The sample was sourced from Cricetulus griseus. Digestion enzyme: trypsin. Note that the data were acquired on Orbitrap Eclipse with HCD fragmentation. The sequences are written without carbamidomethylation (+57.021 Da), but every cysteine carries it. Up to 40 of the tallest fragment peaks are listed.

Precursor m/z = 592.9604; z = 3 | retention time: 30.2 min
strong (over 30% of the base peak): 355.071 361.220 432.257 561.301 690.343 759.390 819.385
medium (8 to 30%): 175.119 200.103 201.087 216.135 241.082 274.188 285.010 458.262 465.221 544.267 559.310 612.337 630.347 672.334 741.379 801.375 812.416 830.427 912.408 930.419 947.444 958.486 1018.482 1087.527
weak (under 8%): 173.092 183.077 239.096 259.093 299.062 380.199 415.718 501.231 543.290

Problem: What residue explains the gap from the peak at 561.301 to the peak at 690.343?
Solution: gap=129.042; residue=glutamate (E); residue mass=129.043

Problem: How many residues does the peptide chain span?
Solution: 16 residues in total.

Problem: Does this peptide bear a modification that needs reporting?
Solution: No, none to report.

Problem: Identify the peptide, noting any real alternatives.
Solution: SKLETAEAQEEEASVR
ID confidence: 0.99

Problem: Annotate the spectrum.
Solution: 175.119 [y1], 274.188 [y2], 361.220 [y3], 432.257 [y4], 561.301 [y5], 690.343 [y6], 819.385 [y7], 947.444 [y8], 1018.482 [y9], 216.135 [b2], 458.262 [b4], 559.310 [b5], 630.347 [b6], 759.390 [b7], 380.199 [b7^2], 830.427 [b8], 415.718 [b8^2], 958.486 [b9], 1087.527 [b10], 544.267 [b10^2], 543.290 [y5-18], 672.334 [y6-18], 801.375 [y7-18], 930.419 [y8-17], 465.221 [y8-18^2], 501.231 [y9-17^2], 612.337 [b6-18], 741.379 [b7-18], 812.416 [b8-18], 173.092 [internal-TA], 183.077 [internal-AE-18], 200.103 [internal-AQ], 201.087 [internal-AE], 241.082 [internal-EE-18], 259.093 [internal-EE]

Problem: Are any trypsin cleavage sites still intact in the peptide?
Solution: 1 skipped, after K2.

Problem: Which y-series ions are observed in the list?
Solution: y1, y2, y3, y4, y5, y6, y7, y8 and y9.

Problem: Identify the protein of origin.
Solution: WD repeat-containing protein 46 (Wdr46, A0A9J7J6X9), residues 130 to 145; number of other genes with the same peptide: 1.